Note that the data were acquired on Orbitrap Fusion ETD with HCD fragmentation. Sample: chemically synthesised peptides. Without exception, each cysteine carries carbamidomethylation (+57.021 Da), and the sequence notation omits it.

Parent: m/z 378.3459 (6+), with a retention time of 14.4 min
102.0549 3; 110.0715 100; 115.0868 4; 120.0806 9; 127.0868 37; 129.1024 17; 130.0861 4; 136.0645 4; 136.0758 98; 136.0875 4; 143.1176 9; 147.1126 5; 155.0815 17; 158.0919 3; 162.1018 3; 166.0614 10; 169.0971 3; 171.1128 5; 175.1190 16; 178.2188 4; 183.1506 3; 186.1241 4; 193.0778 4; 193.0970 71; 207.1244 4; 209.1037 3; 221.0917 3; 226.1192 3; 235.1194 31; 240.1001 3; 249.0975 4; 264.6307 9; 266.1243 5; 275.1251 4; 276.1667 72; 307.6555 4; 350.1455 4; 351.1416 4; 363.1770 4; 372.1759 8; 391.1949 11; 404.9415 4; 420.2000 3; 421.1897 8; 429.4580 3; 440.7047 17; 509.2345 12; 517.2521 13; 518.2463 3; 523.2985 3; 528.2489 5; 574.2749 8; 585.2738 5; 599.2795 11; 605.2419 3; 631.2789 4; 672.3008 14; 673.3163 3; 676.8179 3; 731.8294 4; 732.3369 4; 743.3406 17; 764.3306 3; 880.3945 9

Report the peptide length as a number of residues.
The peptide is 21 residues long.

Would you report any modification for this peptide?
Yes. Reportable: oxidation on M12.

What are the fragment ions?
175.1190 y1 +R, 276.1667 y2 +T, 528.2489 y4 +HD, 264.6307 y4^2+, 585.2738 y5 +G, 672.3008 y6 +S, 743.3406 y7 +A, 372.1759 y7^2+, 880.3945 y8 +H, 440.7047 y8^2+, 509.2345 y9^2+ +H, 631.2789 y11^2+ +PM[Oxidation], 421.1897 y11^3+, 221.0917 b2 +GY, 391.1949 b4 +LG, 158.0919 y1-17, 599.2795 y11-64^2+, 193.0970 a2, 127.0868 internal-GP-28, 143.1176 internal-LG-28, 155.0815 internal-GP, 171.1128 internal-LG, 207.1244 internal-PH-28, 209.1037 internal-HA, 235.1194 internal-PH, 266.1243 internal-HQ, 275.1251 internal-HH, 363.1770 internal-PHQ, 420.2000 internal-PHQG, 517.2521 internal-PPHQG, 110.0715 Imm-H, 136.0758 Imm-Y, 518.2463 internal-PPHQG iso1

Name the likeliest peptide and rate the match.
GYLGPPHQGPPM[Oxidation]HHASGHDTR (0.99)

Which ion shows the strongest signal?
m/z 110.0715 is Imm-H: the immonium ion of histidine.

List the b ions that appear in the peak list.
b2 and b4.

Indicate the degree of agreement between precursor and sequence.
Theoretical m/z = 378.3455, thus error = +1.0 ppm.

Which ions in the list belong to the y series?
y1, y2, y4, y5, y6, y7, y8, y9 and y11.